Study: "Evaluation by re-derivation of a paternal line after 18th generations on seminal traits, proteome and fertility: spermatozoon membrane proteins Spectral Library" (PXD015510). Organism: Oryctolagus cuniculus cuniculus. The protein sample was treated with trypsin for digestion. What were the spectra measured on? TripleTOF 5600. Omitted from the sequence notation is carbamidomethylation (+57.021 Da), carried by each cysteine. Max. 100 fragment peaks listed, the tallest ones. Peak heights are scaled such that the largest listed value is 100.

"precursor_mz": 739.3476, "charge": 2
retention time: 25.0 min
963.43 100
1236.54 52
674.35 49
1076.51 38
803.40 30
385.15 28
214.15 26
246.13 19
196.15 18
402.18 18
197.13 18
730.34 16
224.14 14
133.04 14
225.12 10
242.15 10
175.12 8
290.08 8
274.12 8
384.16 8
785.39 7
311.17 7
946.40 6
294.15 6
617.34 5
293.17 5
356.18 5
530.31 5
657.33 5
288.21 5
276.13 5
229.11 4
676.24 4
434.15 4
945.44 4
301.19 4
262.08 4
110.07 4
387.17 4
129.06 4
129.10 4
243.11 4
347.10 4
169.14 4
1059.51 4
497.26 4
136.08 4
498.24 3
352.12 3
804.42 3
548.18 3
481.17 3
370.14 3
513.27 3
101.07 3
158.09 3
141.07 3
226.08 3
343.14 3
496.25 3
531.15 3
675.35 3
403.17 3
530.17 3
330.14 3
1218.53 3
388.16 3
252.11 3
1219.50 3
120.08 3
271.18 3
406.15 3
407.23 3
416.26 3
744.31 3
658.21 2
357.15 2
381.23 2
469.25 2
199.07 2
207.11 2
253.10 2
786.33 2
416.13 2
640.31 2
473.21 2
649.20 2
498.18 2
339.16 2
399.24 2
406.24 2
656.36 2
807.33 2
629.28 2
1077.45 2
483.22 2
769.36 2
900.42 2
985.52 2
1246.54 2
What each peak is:
y1 175.12
y3 416.26
y4 530.31
y5 617.34
y6 674.35
y7 803.40
y8 963.43
y9 1076.51
y10 1236.54
b2 242.15
b3 402.18
y1-NH3 158.09
y2-NH3 271.18
y3-NH3 399.24
y4-NH3 513.27
y6-H2O 656.36
y6-NH3 657.33
y7-H2O 785.39
y8-H2O 945.44
y8-NH3 946.40
y8-H2O^2+ 473.21
y10-H2O 1218.53
y10-NH3 1219.50
b2-H2O 224.14
b2-NH3 225.12
b3-H2O 384.16
b3-NH3 385.15
b4-H2O 497.26
b4-NH3 498.24
b6-H2O 786.33
a2 214.15
precursor-H2O^2+ 730.34
int(NQ) 243.11
int(CE) 290.08
int(SNQ) 330.14
Candidate sequences:
#1 QLCICEGSNQIR (confident)
Chemical formula: C58H100N20O21S2; Theoretical neutral mass: 1476.6813 Da; Error: -0.5 ppm; Share of listed intensity explained: 65%; Cleavages seen: 9 of 11; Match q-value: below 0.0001; Source protein: Zonadhesin (ZAN, P57999); Position in protein: 957-968; Organism: Oryctolagus cuniculus; Observed mass: 1476.681 Da